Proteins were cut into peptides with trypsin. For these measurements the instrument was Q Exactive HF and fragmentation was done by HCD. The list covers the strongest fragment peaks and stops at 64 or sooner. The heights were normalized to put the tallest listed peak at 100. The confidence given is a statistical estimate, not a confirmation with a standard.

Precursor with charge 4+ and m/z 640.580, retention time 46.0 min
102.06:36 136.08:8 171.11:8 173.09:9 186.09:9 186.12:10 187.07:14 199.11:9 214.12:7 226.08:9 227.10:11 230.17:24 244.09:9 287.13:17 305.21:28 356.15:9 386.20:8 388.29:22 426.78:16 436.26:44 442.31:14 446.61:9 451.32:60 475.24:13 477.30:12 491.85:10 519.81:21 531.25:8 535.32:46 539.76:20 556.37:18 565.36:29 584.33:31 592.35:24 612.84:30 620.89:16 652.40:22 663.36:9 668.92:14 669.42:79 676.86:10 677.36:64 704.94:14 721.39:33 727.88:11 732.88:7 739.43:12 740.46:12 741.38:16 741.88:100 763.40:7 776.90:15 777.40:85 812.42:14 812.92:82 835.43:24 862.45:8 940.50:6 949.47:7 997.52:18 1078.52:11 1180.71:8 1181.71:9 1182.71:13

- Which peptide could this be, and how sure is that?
  [TMTpro]-MVGENNEVTANVGGGSSSNK[TMTpro], 99%

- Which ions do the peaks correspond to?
  451.32 is y1; 565.36 is y2; 652.40 is y3; 739.43 is y4; 940.50 is y7; 997.52 is y8; 436.26 is b1; 535.32 is b2; 592.35 is b3; 721.39 is b4; 835.43 is b5; 949.47 is b6; 1078.52 is b7; 732.88 is y13-NH3^2; 214.12 is internal-VGG; 287.13 is internal-TAN; 386.20 is internal-VTAN; 102.06 is imm(E); 305.21 is intact tag